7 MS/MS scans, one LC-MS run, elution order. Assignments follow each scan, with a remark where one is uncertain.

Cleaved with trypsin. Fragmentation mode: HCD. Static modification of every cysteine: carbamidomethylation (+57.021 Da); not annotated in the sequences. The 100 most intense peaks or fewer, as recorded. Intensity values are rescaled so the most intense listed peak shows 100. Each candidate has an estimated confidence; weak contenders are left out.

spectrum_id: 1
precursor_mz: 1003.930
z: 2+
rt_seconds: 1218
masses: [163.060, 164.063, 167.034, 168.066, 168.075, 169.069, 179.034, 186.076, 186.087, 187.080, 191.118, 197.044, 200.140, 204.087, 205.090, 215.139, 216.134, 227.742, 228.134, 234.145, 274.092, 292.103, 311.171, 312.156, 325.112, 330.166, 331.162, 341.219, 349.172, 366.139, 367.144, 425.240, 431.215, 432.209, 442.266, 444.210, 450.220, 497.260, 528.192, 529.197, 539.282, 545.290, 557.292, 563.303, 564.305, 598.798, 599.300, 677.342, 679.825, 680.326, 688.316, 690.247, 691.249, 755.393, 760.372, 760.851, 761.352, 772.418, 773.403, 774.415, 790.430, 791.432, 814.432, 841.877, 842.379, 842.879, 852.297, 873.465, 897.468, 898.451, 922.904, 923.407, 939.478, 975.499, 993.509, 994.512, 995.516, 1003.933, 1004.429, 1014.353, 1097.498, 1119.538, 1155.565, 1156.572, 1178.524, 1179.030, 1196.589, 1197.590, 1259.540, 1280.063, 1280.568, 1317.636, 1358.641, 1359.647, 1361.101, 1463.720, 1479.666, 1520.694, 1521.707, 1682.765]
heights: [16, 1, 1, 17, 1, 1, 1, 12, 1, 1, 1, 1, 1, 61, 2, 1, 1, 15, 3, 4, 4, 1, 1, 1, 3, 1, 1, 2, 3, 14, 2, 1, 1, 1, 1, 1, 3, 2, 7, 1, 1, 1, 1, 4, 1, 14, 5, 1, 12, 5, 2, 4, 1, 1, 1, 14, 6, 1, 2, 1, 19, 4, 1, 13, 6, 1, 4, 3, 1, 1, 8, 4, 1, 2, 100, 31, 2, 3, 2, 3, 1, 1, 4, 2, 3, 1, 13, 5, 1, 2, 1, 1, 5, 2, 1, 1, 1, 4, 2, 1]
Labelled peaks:
  234.145 y2 +SK
  349.172 y3 +D
  450.220 y4 +T
  563.303 y5 +L
  228.134 b2 +LN
  341.219 b3 +L
  557.292 b5 +TD
  216.134 y2-H2O
  331.162 y3-H2O
  432.209 y4-H2O
  168.066 HexNAc-2H2O oxonium
  186.076 HexNAc-H2O oxonium
  204.087 HexNAc oxonium
  366.139 HexHexNAc oxonium
  497.260 Y1++
  528.192 Hex2HexNAc oxonium
  598.798 Y2++
  679.825 Y3++
  760.851 Y4++
  790.430 Y0
  841.877 Y5++
  993.509 Y1
  1196.589 Y2
  1358.641 Y3
  1520.694 Y4
  1003.933 p++
  215.139 internal-LT
  312.156 internal-LTD-H2O
  330.166 internal-LTD
  444.210 internal-NLTD
  169.069 HexNAc-2H2O oxonium isotope
  187.080 HexNAc-H2O oxonium isotope
  205.090 HexNAc oxonium isotope
  367.144 HexHexNAc oxonium isotope
  529.197 Hex2HexNAc oxonium isotope
  564.305 y5 isotope
  599.300 Y2++ isotope
  680.326 Y3++ isotope
  761.352 Y4++ isotope
  791.432 Y0 isotope
  842.379 Y5++ isotope
  842.879 Y5++ 2nd isotope
  994.512 Y1 isotope
  995.516 Y1 2nd isotope
  1004.429 p++ isotope
  1197.590 Y2 isotope
  1359.647 Y3 isotope
  1521.707 Y4 isotope
Match: LNLTDSK with an N-glycan of about 1216 Da, composition not settled, fairly high, 90%

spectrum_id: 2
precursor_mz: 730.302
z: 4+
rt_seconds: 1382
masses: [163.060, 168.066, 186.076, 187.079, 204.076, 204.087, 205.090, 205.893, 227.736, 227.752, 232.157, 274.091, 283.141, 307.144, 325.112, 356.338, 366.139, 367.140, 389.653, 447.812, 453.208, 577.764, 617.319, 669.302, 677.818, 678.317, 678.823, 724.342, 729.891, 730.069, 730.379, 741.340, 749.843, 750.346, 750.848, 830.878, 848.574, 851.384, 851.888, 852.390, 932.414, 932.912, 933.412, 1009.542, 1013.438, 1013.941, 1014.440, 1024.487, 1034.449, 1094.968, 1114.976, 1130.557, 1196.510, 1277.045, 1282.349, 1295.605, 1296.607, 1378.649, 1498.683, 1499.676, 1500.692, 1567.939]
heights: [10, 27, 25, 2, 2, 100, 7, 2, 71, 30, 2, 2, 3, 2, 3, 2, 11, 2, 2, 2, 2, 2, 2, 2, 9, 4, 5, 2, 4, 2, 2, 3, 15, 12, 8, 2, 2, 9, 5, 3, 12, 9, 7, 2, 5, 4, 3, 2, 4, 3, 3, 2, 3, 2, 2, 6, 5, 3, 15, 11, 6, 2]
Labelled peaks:
  307.144 y2 +CK
  669.302 y5 +NFT
  741.340 b8
  168.066 HexNAc-2H2O oxonium
  186.076 HexNAc-H2O oxonium
  204.087 HexNAc oxonium
  366.139 HexHexNAc oxonium
  749.843 Y1++
  851.384 Y2++
  932.414 Y3++
  1013.438 Y4++
  1295.605 Y0
  1498.683 Y1
  283.141 internal-PGQ
  187.079 HexNAc-H2O oxonium isotope
  205.090 HexNAc oxonium isotope
  367.140 HexHexNAc oxonium isotope
  750.346 Y1++ isotope
  750.848 Y1++ 2nd isotope
  851.888 Y2++ isotope
  852.390 Y2++ 2nd isotope
  932.912 Y3++ isotope
  933.412 Y3++ 2nd isotope
  1013.941 Y4++ isotope
  1014.440 Y4++ 2nd isotope
  1296.607 Y0 isotope
  1499.676 Y1 isotope
  1500.692 Y1 2nd isotope
Match: GSPGQTVN[Glycan:HexNAc4Hex5]FTCK, fairly high, 90%
Modifications: an N-glycan of composition HexNAc4Hex5 on N8; Formula: C116H188N20O64S; Stretches of unproven order: G1-V7, F9-T10, C11-K12

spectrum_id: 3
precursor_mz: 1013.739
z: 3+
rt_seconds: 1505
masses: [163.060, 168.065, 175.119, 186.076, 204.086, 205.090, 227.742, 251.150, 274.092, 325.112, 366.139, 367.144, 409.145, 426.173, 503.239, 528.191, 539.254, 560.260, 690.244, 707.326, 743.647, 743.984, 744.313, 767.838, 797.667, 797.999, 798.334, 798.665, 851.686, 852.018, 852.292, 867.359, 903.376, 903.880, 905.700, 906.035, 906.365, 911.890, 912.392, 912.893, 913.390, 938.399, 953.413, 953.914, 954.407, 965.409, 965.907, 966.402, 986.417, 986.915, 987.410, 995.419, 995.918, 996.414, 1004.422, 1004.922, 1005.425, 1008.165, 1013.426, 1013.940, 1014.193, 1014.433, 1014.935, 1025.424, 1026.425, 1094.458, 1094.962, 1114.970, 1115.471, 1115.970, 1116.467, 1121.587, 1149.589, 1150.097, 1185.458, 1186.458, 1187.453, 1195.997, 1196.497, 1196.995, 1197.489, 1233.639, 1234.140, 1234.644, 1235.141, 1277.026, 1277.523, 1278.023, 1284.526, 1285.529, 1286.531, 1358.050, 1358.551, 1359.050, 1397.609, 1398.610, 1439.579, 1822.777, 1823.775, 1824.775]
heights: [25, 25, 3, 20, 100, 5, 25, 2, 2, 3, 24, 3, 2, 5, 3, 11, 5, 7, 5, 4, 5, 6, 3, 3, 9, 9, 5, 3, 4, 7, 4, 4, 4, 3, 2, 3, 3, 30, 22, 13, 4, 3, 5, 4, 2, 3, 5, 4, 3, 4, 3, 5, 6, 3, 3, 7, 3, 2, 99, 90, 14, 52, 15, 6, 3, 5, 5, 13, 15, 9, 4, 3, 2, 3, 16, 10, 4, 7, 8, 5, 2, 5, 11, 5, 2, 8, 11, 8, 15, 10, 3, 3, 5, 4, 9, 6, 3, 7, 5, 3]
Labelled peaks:
  175.119 y1 +R
  503.239 y4 +PCA
  560.260 y5 +G
  707.326 y6 +F
  867.359 y7 +C
  938.399 y8 +A
  1025.424 y9 +S
  1185.458 y10 +C
  1284.526 y11 +V
  1397.609 y12 +L
  767.838 y13++ +H
  426.173 b4
  539.254 b5 +L
  409.145 b4-NH3
  168.065 HexNAc-2H2O oxonium
  186.076 HexNAc-H2O oxonium
  204.086 HexNAc oxonium
  366.139 HexHexNAc oxonium
  528.191 Hex2HexNAc oxonium
  743.647 Y2+++
  797.667 Y3+++
  851.686 Y4+++
  905.700 Y5+++
  911.890 Y0++
  1114.970 Y2++
  1195.997 Y3++
  1277.026 Y4++
  1358.050 Y5++
  1822.777 Y0
  251.150 internal-HL
  205.090 HexNAc oxonium isotope
  367.144 HexHexNAc oxonium isotope
  743.984 Y2+++ isotope
  744.313 Y2+++ 2nd isotope
  797.999 Y3+++ isotope
  798.334 Y3+++ 2nd isotope
  798.665 Y3+++ 3rd isotope
  852.018 Y4+++ isotope
  906.035 Y5+++ isotope
  906.365 Y5+++ 2nd isotope
  912.392 Y0++ isotope
  912.893 Y0++ 2nd isotope
  913.390 Y0++ 3rd isotope
  1026.425 y9 isotope
  1115.471 Y2++ isotope
  1115.970 Y2++ 2nd isotope
  1116.467 Y2++ 3rd isotope
  1186.458 y10 isotope
  1187.453 y10 2nd isotope
  1196.497 Y3++ isotope
  1196.995 Y3++ 2nd isotope
  1197.489 Y3++ 3rd isotope
  1277.523 Y4++ isotope
  1278.023 Y4++ 2nd isotope
  1285.529 y11 isotope
  1286.531 y11 2nd isotope
  1358.551 Y5++ isotope
  1359.050 Y5++ 2nd isotope
  1398.610 y12 isotope
  1823.775 Y0 isotope
  1824.775 Y0 2nd isotope
Match: N[Glycan:HexNAc2Hex5]SSHLVCSACFGPCAR, fairly high, 90%
Modifications: an N-glycan of composition HexNAc2Hex5 on N1; Formula: C119H191N27O59S3; Stretches of unproven order: N1-S3, P13-A15

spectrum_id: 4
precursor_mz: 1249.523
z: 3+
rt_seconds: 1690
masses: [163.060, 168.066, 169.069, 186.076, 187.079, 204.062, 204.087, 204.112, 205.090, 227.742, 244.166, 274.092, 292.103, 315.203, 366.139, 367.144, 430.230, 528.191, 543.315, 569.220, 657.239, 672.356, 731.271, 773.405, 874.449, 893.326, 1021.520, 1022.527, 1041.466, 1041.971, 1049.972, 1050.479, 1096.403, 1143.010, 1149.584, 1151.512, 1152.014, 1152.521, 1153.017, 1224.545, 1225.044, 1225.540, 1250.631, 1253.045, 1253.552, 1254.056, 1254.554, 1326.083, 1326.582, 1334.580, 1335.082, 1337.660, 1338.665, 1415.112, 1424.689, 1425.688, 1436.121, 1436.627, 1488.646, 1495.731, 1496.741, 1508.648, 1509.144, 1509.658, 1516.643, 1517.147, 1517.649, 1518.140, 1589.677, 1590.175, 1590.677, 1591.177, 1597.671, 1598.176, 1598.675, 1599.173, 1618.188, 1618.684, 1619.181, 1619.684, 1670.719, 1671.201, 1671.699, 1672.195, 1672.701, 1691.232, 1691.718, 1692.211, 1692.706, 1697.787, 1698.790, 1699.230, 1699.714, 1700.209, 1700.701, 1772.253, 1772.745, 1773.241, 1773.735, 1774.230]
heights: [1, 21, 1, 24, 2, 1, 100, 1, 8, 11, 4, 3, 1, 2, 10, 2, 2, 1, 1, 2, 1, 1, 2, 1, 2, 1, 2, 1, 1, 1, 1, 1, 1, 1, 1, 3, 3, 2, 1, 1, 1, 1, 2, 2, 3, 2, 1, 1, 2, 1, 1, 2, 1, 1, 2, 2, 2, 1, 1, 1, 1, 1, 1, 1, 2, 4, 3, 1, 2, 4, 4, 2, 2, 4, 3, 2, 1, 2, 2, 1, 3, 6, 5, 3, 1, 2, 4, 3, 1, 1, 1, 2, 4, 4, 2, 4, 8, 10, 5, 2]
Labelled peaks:
  244.166 y2 +PK
  315.203 y3 +A
  430.230 y4 +D
  543.315 y5 +I
  672.356 y6 +E
  773.405 y7 +T
  874.449 y8 +T
  1021.520 y9 +F
  1149.584 y10 +Q
  1337.660 y12 +ST
  1424.689 y13 +S
  1495.731 y14 +A
  168.066 HexNAc-2H2O oxonium
  186.076 HexNAc-H2O oxonium
  204.087 HexNAc oxonium
  366.139 HexHexNAc oxonium
  528.191 Hex2HexNAc oxonium
  1151.512 Y1++
  1253.045 Y2++
  169.069 HexNAc-2H2O oxonium isotope
  187.079 HexNAc-H2O oxonium isotope
  205.090 HexNAc oxonium isotope
  367.144 HexHexNAc oxonium isotope
  1022.527 y9 isotope
  1152.014 Y1++ isotope
  1152.521 Y1++ 2nd isotope
  1153.017 Y1++ 3rd isotope
  1253.552 Y2++ isotope
  1254.056 Y2++ 2nd isotope
  1254.554 Y2++ 3rd isotope
  1338.665 y12 isotope
  1425.688 y13 isotope
  1496.741 y14 isotope
Match: GTNESDASSTQFTTEIDAPK, glycosylated (about 1648 Da of glycan, composition uncertain), fairly high, 90%

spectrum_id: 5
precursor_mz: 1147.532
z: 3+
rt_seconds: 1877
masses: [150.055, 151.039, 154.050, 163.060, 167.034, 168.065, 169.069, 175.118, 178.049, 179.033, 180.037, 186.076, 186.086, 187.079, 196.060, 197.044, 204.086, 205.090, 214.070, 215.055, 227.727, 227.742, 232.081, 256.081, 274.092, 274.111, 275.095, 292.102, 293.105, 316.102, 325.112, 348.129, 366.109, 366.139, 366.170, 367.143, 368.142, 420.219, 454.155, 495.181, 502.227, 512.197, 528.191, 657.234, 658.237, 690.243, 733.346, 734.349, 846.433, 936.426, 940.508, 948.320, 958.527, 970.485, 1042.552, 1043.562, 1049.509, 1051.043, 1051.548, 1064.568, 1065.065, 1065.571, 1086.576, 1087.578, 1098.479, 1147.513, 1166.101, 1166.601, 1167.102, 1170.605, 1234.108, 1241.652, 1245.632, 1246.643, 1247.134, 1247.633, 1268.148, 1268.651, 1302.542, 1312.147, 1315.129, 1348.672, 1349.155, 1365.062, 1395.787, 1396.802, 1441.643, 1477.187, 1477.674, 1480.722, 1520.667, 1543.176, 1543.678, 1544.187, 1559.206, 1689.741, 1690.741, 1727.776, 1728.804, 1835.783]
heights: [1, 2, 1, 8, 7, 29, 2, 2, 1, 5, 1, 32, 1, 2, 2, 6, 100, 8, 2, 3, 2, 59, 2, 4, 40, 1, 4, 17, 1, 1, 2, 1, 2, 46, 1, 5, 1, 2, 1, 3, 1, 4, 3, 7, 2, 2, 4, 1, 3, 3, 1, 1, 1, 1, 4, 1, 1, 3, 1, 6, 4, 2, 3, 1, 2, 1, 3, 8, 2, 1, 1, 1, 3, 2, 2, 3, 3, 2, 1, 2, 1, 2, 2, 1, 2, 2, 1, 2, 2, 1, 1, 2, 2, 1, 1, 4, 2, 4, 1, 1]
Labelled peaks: no ion series assigned
Match: no peptide assigned

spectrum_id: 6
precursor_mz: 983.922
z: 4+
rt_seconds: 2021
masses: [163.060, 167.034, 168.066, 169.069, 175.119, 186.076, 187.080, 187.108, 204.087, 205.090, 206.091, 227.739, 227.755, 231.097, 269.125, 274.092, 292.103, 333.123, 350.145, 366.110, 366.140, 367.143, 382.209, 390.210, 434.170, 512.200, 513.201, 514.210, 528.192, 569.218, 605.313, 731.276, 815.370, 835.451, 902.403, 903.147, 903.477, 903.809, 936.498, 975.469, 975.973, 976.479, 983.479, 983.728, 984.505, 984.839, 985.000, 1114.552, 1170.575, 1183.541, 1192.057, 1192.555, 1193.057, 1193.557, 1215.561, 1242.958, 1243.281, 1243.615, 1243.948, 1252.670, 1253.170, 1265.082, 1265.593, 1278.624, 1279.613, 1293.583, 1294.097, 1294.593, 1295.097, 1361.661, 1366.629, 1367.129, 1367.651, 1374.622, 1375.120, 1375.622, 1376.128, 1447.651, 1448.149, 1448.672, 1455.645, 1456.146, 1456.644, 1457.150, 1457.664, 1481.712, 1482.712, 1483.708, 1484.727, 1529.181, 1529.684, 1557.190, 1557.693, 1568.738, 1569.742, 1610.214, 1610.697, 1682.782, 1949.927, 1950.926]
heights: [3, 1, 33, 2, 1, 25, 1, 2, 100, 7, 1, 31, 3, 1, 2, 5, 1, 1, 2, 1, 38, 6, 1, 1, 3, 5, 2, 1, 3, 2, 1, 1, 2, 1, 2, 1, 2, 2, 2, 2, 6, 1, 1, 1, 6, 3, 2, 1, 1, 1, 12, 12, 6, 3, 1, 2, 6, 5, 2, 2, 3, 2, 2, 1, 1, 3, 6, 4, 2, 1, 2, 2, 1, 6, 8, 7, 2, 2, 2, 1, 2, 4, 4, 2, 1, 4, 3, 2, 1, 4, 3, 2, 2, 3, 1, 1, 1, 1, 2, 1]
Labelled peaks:
  175.119 y1 +R
  390.210 y3 +TN
  1278.624 y11
  333.123 b3 +NSM
  434.170 b4 +T
  815.370 b8
  902.403 b9 +S
  168.066 HexNAc-2H2O oxonium
  186.076 HexNAc-H2O oxonium
  204.087 HexNAc oxonium
  366.140 HexHexNAc oxonium
  512.200 HexHexNAcFuc oxonium
  528.192 Hex2HexNAc oxonium
  1192.057 Y1++
  1265.082 Y1+Fuc++
  1293.583 Y2++
  1366.629 Y2+Fuc++
  1374.622 Y3++
  1455.645 Y4++
  269.125 internal-PGN
  382.209 internal-PGNL
  169.069 HexNAc-2H2O oxonium isotope
  187.080 HexNAc-H2O oxonium isotope
  205.090 HexNAc oxonium isotope
  206.091 HexNAc oxonium 2nd isotope
  367.143 HexHexNAc oxonium isotope
  513.201 HexHexNAcFuc oxonium isotope
  1192.555 Y1++ isotope
  1193.057 Y1++ 2nd isotope
  1193.557 Y1++ 3rd isotope
  1265.593 Y1+Fuc++ isotope
  1367.129 Y2+Fuc++ isotope
  1375.120 Y3++ isotope
  1375.622 Y3++ 2nd isotope
  1376.128 Y3++ 3rd isotope
  1456.146 Y4++ isotope
  1456.644 Y4++ 2nd isotope
  1457.150 Y4++ 3rd isotope
Match: NSMTPGNLSPGIYLCNATNR with an N-glycan of about 1753 Da, composition not settled, fairly high, 90%

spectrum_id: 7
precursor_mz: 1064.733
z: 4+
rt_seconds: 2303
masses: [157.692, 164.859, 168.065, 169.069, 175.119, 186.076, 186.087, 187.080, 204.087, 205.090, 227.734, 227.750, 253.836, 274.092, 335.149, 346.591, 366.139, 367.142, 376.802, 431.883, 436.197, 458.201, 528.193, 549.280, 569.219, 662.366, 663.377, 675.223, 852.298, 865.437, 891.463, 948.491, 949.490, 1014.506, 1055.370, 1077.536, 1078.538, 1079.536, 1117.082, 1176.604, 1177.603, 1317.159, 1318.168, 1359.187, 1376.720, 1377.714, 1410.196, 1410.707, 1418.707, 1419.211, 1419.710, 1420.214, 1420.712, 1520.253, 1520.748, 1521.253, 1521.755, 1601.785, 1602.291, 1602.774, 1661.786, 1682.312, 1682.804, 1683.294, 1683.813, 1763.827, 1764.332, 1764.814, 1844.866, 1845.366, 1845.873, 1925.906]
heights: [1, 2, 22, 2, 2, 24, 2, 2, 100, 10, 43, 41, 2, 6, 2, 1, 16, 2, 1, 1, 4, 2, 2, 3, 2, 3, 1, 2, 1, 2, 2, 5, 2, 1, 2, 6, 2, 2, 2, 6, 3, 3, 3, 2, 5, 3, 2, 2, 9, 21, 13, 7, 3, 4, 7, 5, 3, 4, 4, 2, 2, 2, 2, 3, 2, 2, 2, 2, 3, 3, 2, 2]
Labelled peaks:
  175.119 y1 +R
  335.149 y2 +C
  436.197 y3 +T
  549.280 y4 +L
  662.366 y5 +I
  891.463 y8 +GTA
  948.491 y9 +G
  1077.536 y10 +E
  1176.604 y11 +V
  1376.720 y13 +TV
  458.201 b5
  168.065 HexNAc-2H2O oxonium
  186.076 HexNAc-H2O oxonium
  204.087 HexNAc oxonium
  366.139 HexHexNAc oxonium
  528.193 Hex2HexNAc oxonium
  1317.159 Y0++
  1418.707 Y1++
  1520.253 Y2++
  1682.312 Y4++
  186.087 internal-QG
  169.069 HexNAc-2H2O oxonium isotope
  187.080 HexNAc-H2O oxonium isotope
  205.090 HexNAc oxonium isotope
  367.142 HexHexNAc oxonium isotope
  949.490 y9 isotope
  1078.538 y10 isotope
  1079.536 y10 2nd isotope
  1177.603 y11 isotope
  1377.714 y13 isotope
  1419.211 Y1++ isotope
  1419.710 Y1++ 2nd isotope
  1420.214 Y1++ 3rd isotope
  1520.748 Y2++ isotope
  1521.253 Y2++ 2nd isotope
  1521.755 Y2++ 3rd isotope
  1682.804 Y4++ isotope
  1683.294 Y4++ 2nd isotope
Match: GSQGQFPLTQN[Glycan:HexNAc4Hex5]VTVVEGGTAILTCR, fairly high, 90%
Modifications: an N-glycan of composition HexNAc4Hex5 on N11; Formula: C174H287N37O83S; Stretches of unproven order: G1-Q5, F6-V12, T13-V14, G18-A20